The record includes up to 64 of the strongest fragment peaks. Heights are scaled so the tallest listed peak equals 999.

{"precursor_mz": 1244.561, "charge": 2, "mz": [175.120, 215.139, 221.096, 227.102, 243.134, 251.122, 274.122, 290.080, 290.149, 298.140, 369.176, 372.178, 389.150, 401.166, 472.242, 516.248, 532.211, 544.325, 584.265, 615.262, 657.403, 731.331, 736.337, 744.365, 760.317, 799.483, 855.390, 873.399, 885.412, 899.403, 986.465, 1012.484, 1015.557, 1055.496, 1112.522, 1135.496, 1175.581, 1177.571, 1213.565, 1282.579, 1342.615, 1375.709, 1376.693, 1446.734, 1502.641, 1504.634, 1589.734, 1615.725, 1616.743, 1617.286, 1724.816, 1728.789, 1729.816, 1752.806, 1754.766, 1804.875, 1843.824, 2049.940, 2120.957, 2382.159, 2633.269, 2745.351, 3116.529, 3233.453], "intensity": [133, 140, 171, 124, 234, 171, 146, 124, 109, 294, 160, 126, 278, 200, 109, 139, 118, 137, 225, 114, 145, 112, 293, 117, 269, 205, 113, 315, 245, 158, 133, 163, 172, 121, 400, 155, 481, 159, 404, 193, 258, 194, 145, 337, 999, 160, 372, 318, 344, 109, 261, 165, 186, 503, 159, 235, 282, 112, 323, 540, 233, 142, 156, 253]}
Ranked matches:
1. LEEC[+57.0215]LDLLC[+57.0215]ETGRYPEAAFMA [0.99]
Calculated mass: 2487.1120 Da | Share of listed intensity explained: 53% | Source protein: Coatomer subunit beta' (NEMVEDRAFT_v1g239070, A7RL77) | Protein's organism: Nematostella vectensis | Specificity: one end was not made by the enzyme | Residues the ladder does not order: L1-E2, P15-A17, M20-A21
Peak labels:
  215.139 a2
  221.096 y2
  227.102 internal-PE
  243.134 b2
  274.122 internal-C[+57.0215]L
  290.080 internal-EC[+57.0215]
  290.149 internal-AAF
  298.140 internal-PEA
  369.176 internal-PEAA
  372.178 b3
  389.150 internal-C[+57.0215]LD
  516.248 internal-LLC[+57.0215]E
  532.211 b4
  736.337 y7
  760.317 b6
  855.390 b7-H2O
  873.399 b7
  899.403 y8
  1055.496 y9
  1112.522 y10
  1213.565 y11
  1342.615 y12
  1502.641 y13
  1589.734 b13
  1615.725 y14
  1728.789 y15
  1752.806 b14
  1843.824 y16
  2049.940 b17
  2120.957 b18

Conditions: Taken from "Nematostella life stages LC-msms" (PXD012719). Sample: Nematostella vectensis. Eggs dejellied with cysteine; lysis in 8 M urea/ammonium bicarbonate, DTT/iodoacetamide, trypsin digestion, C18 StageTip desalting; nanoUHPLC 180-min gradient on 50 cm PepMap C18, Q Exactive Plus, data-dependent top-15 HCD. Enzyme used for proteolysis: trypsin. The peak lists were processed by MaxQuant, which moves fragments of known charge to their 1+ m/z.